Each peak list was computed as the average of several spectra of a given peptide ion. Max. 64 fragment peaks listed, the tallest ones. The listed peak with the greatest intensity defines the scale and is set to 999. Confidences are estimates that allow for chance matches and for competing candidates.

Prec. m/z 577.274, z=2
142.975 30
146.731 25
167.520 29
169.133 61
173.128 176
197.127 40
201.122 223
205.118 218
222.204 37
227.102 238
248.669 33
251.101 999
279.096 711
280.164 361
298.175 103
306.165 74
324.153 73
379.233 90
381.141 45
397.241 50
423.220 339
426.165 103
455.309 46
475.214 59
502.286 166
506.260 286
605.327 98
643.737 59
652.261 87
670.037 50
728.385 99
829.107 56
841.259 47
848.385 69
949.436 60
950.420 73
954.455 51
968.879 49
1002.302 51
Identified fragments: int PV-CO = 169.133; int VT-CO = 173.128; int PV = 197.127; int VT = 201.122; y2 = 205.118; int PE = 227.102; a2 = 251.101; b2 = 279.096; int PVT-H2O = 280.164; int PVT = 298.175; y3 = 306.165; int PEP = 324.153; int PVTV = 397.241; int PEPV = 423.220; b3 = 426.165; y5 = 502.286; b5 = 652.261; y7 = 728.385; b7 = 848.385; b8 = 949.436
Top candidate: DYFPEPVTVS - 99%
Calculated monoisotopic mass: 1152.5339 Da; Bond coverage: 5 of 9; Order not shown by the fragments: D1-Y2, P4-E5, P6-V7, V9-S10

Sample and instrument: Precursors were fragmented using HCD.